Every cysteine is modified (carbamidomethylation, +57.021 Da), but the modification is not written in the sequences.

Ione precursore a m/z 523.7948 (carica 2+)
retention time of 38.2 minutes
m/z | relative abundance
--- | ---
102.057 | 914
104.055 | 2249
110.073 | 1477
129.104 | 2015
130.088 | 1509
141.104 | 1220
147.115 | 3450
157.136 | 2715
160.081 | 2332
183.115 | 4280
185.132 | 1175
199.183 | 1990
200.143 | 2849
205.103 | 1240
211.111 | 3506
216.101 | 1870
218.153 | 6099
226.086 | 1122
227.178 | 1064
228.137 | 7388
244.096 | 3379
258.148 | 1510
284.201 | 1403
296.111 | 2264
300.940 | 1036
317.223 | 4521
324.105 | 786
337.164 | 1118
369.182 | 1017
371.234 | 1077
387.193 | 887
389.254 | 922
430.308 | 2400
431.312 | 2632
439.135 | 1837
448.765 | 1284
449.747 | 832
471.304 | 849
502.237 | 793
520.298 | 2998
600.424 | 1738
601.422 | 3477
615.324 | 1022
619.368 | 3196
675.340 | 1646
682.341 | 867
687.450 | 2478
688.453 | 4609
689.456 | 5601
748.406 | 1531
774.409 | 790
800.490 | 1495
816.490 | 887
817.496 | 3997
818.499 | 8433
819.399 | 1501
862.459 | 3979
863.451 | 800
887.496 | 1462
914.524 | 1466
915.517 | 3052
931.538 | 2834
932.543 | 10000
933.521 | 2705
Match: LANEVMITR
Confidence: 90%
PTMs: none; Molecular formula: C44H79N13O14S; Monoisotopic mass: 1045.5590 Da; Explained intensity: 13%; Cleavages seen: 5 of 8; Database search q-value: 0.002; Precursor neutral mass: 1045.575 Da; Order not fixed by the main ion series: L1-A2, I7-R9
Fragment assignments: E immonium at 102.057 | M immonium at 104.055 | a2 at 157.136 | b2 at 185.132 | y3 at 389.254 | y4 at 520.298 | y5 at 619.368 | y6 at 748.406 | y7 at 862.459
Further peaks fit a co-eluting peptide: INESGIIVAK, 2+, precursor 522.32. Ions: y1 at 147.115 | y2 at 218.153 | b2 at 228.137 | y3 at 317.223 | y4 at 430.308 | y7 at 687.450 | y8 at 816.490

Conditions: Sample conditions: material: bacterial cells; medium: meat simulation medium; time: exponential growth phase. Proteins were proteolysed with trypsin. Fragmentation was carried out by HCD, with Q Exactive HF-X as the instrument.